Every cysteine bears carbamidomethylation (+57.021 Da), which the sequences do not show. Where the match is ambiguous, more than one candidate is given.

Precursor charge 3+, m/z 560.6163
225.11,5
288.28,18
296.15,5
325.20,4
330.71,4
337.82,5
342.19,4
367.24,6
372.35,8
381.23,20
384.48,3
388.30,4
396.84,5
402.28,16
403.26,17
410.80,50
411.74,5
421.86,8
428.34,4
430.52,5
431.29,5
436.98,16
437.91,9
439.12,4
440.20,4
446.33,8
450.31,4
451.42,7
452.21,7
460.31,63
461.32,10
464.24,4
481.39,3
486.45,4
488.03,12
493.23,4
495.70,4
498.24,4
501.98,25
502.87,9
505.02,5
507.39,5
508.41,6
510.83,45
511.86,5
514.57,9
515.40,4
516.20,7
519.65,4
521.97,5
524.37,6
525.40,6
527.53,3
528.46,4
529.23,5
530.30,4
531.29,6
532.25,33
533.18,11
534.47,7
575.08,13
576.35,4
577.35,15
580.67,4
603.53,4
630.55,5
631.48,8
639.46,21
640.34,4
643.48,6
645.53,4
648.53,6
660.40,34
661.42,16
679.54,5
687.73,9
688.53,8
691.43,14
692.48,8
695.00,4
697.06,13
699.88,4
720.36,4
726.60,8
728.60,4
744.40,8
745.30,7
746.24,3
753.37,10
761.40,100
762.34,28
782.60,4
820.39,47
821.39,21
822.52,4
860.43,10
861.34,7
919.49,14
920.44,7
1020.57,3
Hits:
#1 SHAAPLNEVTQEDLR - 0.99
Monoisotopic mass: 1678.8275 Da
Error: -0.2 ppm
Intensity explained: 66%
Protein's organism: Trypanosoma cruzi
Precursor neutral mass: 1678.827 Da
Order not shown by the fragments: S1-H2
Explained peaks:
mz,ion
225.11,b2+
288.28,y2+
296.15,b3+
367.24,b4+
381.23,y6++
403.26,y3+
410.80,b8++
421.86,y7-H2O++
446.33,b5-H2O+
460.31,b9++
464.24,b5+
501.98,b10-H2O++
510.83,b10++
532.25,y4+
533.18,y4+ 13C
575.08,b11++
577.35,b6+
639.46,b12++
660.40,y5+
661.42,y5+ 13C
691.43,b7+
692.48,b7+ 13C
697.06,b13++
744.40,y6-NH3+ or b14-H2O++
753.37,b14++
761.40,y6+
762.34,y6+ 13C
820.39,b8+
821.39,b8+ 13C
860.43,y7+
861.34,y7+ 13C
919.49,b9+
920.44,b9+ 13C
1020.57,b10+

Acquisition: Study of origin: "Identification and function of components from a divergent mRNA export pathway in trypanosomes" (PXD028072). The sample was sourced from Trypanosoma cruzi Dm28c. Conditions of this sample: strain: Dm28c; genotype: wild type. Protease used: trypsin. The experiment used LTQ Orbitrap XL ETD as its mass spectrometer. Expect fragment mass errors of up to 0.5 m/z.